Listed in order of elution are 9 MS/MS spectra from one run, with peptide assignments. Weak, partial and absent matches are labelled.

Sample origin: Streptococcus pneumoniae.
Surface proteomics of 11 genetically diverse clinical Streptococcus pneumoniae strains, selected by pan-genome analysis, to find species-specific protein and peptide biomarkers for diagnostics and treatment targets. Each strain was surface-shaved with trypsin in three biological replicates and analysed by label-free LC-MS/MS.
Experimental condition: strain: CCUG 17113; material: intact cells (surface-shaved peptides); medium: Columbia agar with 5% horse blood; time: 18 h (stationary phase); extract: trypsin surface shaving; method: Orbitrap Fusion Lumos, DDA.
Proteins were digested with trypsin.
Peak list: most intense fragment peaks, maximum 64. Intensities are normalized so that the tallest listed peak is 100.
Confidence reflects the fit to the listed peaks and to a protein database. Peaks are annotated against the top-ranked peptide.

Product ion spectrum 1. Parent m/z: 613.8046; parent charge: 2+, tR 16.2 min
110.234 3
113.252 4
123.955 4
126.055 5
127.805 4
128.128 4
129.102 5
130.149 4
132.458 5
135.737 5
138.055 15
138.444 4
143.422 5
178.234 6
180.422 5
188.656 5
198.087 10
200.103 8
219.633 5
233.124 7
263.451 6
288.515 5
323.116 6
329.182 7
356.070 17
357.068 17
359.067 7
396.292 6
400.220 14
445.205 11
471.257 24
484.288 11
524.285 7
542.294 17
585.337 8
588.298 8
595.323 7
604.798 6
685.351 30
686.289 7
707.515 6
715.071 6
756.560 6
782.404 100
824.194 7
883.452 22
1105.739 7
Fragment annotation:
  129.102 y1-H2O
  198.087 b3-H2O
  445.205 b5
  588.298 y5
  604.798 prec-H2O 2+
  685.351 y6
  782.404 y7
  883.452 y8
Proposed sequence: GSAQTPPPSQEK
Confidence: very likely, 90%
Also possible: none
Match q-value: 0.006
Protein's organism: Streptococcus pneumoniae

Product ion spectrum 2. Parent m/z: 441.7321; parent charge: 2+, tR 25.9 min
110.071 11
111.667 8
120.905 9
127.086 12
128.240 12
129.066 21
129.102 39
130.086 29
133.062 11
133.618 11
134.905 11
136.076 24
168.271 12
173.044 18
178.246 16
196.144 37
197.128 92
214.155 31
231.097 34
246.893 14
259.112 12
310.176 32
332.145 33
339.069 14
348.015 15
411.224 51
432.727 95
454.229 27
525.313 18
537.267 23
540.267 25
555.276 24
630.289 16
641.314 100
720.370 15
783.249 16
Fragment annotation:
  129.102 y1-H2O
  130.086 y1-NH3
  136.076 immonium Y
  214.155 a2
  231.097 internal TE
  310.176 y2
  332.145 internal TET
  411.224 y3
  432.727 prec-H2O 2+
  454.229 b4-H2O
  540.267 y4
  555.276 b5-H2O
  641.314 y5
Proposed sequence: QITETYK
Confidence: very likely, 90%
Also possible: none
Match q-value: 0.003
Protein's organism: Streptococcus pneumoniae

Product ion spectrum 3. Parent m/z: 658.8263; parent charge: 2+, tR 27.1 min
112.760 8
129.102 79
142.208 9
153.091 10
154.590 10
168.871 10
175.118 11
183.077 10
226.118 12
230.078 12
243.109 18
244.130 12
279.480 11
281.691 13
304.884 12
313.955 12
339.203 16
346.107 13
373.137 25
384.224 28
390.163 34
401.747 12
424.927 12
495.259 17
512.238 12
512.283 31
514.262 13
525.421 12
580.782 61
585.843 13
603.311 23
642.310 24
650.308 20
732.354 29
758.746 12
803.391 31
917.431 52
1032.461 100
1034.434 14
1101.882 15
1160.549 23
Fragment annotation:
  129.102 a2
  175.118 y1
  230.078 internal DN
  244.130 internal KD
  514.262 b5
  580.782 y10 2+
  603.311 y5
  650.308 prec-NH3 2+
  732.354 y6
  803.391 y7
  917.431 y8
  1032.461 y9
  1160.549 y10
Proposed sequence: GVKDNAEAEVER
Confidence: near certain, 98%
Also possible: none
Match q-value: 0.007
Protein's organism: Streptococcus pneumoniae

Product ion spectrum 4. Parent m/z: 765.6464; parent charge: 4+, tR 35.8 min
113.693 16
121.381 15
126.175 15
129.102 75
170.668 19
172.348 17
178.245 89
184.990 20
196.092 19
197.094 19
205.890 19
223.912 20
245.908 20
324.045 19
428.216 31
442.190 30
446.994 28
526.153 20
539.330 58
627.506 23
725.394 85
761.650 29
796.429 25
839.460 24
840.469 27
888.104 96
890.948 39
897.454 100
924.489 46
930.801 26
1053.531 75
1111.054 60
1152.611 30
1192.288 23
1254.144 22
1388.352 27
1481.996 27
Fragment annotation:
  428.216 internal PSDK
  442.190 internal PESQ
  539.330 y5
  725.394 y7
  796.429 y8
  839.460 b8
  888.104 y25 3+
  897.454 y17 2+
  924.489 y9
  930.801 y26 3+
  1053.531 y10
  1111.054 y21 2+
Proposed sequence: VAVKPESQPSDKPAEESKVEQAGEPVAPR
Confidence: very likely, 90%
Also possible: none
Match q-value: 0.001
Protein's organism: Streptococcus pneumoniae

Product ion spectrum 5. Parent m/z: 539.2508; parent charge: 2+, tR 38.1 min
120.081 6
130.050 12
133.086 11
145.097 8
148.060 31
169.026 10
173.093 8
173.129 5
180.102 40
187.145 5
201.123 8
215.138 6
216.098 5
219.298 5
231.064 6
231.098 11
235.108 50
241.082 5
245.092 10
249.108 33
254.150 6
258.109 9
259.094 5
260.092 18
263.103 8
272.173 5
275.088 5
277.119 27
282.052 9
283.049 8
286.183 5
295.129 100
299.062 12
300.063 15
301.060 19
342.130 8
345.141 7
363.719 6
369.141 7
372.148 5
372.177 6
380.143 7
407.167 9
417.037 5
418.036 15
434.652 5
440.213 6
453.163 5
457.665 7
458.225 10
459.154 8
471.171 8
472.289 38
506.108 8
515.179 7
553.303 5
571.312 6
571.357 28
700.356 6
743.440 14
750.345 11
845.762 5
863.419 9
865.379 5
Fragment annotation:
  130.050 y1-H2O
  148.060 y1
  173.129 a2
  201.123 b2
  231.098 y2-H2O
  249.108 y2
  440.213 b4-H2O
  458.225 b4
  553.303 b5-H2O
  571.312 b5
  700.356 b6
Proposed sequence: LSQELEETE
Confidence: very likely, 90%
Also possible: none
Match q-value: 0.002

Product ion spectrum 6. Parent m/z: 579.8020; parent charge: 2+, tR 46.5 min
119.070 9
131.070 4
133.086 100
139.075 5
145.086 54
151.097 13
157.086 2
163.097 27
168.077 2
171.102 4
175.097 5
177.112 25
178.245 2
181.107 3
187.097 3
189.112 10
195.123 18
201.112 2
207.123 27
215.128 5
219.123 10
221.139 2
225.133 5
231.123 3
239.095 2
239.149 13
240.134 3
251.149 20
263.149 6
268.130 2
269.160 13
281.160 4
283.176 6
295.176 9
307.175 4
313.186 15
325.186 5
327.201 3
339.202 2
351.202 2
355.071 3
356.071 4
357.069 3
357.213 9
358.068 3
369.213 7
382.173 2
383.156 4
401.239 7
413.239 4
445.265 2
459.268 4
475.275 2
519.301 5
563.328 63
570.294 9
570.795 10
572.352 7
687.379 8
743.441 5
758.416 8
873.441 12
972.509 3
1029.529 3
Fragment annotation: none made
Proposed sequence: none found
Part of the spectrum fits: QGVDADINGLR (2+), giving y4 459.268, y5 572.352, y6 687.379, y7 758.416, y8 873.441, y9 972.509, y10 1029.529

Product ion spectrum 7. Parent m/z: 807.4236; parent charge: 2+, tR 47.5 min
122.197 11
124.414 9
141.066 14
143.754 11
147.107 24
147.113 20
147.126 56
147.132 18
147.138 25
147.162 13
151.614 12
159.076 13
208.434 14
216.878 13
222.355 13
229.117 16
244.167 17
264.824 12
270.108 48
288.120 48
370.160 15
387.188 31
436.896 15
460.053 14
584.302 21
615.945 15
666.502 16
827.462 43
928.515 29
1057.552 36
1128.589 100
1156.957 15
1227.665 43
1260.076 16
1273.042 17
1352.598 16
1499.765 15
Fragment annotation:
  141.066 b2-H2O
  147.113 y1
  159.076 b2
  229.117 internal EV
  244.167 y2
  270.108 b3-H2O
  288.120 b3
  387.188 b4
  584.302 internal PSAEAK
  827.462 y8
  928.515 y9
  1057.552 y10
  1128.589 y11
  1227.665 y12
Proposed sequence: ASEVVAETPSAEAKPK
Confidence: near certain, 99%
Also possible: none
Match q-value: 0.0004

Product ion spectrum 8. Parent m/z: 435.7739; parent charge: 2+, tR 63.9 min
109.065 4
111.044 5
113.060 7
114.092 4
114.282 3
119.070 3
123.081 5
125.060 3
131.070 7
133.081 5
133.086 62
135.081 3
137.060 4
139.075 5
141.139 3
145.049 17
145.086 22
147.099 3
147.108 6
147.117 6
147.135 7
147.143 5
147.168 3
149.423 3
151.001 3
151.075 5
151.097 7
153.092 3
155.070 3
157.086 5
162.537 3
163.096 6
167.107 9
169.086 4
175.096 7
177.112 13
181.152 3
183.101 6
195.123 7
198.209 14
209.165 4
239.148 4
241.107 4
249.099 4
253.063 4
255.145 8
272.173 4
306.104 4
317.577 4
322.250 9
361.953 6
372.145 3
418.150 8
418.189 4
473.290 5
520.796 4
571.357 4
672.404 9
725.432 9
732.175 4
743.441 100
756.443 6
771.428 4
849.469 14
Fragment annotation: none made
Proposed sequence: unknown

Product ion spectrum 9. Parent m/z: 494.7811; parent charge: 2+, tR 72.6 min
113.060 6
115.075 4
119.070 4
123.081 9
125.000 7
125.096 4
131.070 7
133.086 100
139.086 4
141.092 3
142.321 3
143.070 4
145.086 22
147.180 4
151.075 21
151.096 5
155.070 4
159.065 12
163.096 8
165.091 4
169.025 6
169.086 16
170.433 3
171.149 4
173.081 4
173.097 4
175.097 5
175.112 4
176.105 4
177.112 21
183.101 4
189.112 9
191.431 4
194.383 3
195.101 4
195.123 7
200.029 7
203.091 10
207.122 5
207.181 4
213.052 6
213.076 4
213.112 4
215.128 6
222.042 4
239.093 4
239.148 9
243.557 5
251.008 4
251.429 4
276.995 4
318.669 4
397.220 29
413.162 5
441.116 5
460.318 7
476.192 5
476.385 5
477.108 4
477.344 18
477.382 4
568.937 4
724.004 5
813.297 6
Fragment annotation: none made
Proposed sequence: no reliable match